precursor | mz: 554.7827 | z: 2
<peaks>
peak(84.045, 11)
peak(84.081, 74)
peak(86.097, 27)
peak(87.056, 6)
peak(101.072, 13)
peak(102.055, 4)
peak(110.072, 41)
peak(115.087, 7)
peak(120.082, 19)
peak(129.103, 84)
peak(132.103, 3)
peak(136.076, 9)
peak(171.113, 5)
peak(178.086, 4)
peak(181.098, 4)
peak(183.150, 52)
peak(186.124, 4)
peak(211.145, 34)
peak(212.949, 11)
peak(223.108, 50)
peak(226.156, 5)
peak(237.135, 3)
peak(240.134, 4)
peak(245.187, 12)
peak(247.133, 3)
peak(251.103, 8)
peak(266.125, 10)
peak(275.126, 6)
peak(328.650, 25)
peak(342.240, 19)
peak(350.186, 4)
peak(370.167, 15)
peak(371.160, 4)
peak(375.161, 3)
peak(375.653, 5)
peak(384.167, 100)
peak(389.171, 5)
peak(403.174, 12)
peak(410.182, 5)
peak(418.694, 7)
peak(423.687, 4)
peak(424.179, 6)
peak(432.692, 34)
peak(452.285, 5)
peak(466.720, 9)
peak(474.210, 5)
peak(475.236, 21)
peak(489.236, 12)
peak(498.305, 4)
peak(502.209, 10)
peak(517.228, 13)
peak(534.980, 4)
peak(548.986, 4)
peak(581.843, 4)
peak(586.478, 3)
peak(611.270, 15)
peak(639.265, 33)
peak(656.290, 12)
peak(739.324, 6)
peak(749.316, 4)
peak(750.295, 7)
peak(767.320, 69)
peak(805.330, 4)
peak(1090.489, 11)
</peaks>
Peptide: SYNHHQPLL (0.99)
Modified residues: none; Elemental formula: C50H73N15O14; Calculated monoisotopic mass: 1107.5461 Da; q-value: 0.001; Protein match: Cytoplasmic polyadenylation element-binding protein 2 (CPEB2, Q7Z5Q1); Location: 112-120; Species: Homo sapiens; Precursor neutral mass: 1107.551 Da
Explained peaks:
<peaks>
peak(84.045, 11) = Q-NH3 immonium
peak(84.081, 74) = ?
peak(86.097, 27) = L/I immonium
peak(87.056, 6) = N immonium
peak(101.072, 13) = Q immonium
peak(102.055, 4) = ?
peak(110.072, 41) = H immonium
peak(115.087, 7) = ?
peak(120.082, 19) = ?
peak(129.103, 84) = ?
peak(132.103, 3) = y_1
peak(136.076, 9) = Y immonium
peak(171.113, 5) = ?
peak(178.086, 4) = ?
peak(181.098, 4) = ?
peak(183.150, 52) = internal PL-CO
peak(186.124, 4) = ?
peak(211.145, 34) = internal PL
peak(212.949, 11) = ?
peak(223.108, 50) = a_2
peak(226.156, 5) = ?
peak(237.135, 3) = ?
peak(240.134, 4) = ?
peak(245.187, 12) = y_2
peak(247.133, 3) = internal HH-CO
peak(251.103, 8) = b_2
peak(266.125, 10) = internal HQ
peak(275.126, 6) = internal HH
peak(328.650, 25) = ?
peak(342.240, 19) = y_3
peak(350.186, 4) = ?
peak(370.167, 15) = ?
peak(371.160, 4) = ?
peak(375.161, 3) = b_6-H2O 2+
peak(375.653, 5) = b_6-NH3 2+
peak(384.167, 100) = b_6 2+
peak(389.171, 5) = internal NHH
peak(403.174, 12) = ?
peak(410.182, 5) = ?
peak(418.694, 7) = ?
peak(423.687, 4) = b_7-H2O 2+
peak(424.179, 6) = b_7-NH3 2+
peak(432.692, 34) = b_7 2+
peak(452.285, 5) = ?
peak(466.720, 9) = ?
peak(474.210, 5) = a_4
peak(475.236, 21) = ?
peak(489.236, 12) = b_8 2+
peak(498.305, 4) = ?
peak(502.209, 10) = b_4
peak(517.228, 13) = internal NHHQ
peak(534.980, 4) = ?
peak(548.986, 4) = ?
peak(581.843, 4) = ?
peak(586.478, 3) = ?
peak(611.270, 15) = a_5
peak(639.265, 33) = b_5
peak(656.290, 12) = ?
peak(739.324, 6) = ?
peak(749.316, 4) = b_6-H2O
peak(750.295, 7) = b_6-NH3
peak(767.320, 69) = b_6
peak(805.330, 4) = ?
peak(1090.489, 11) = ?
</peaks>

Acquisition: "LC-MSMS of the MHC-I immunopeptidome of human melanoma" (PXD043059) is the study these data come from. Sample organism: Homo sapiens. Experimental condition: extract: MHC class I immunoprecipitated peptides. Keep in mind that nobody digested this sample with a protease before measuring it. Instrument used: orbitrap.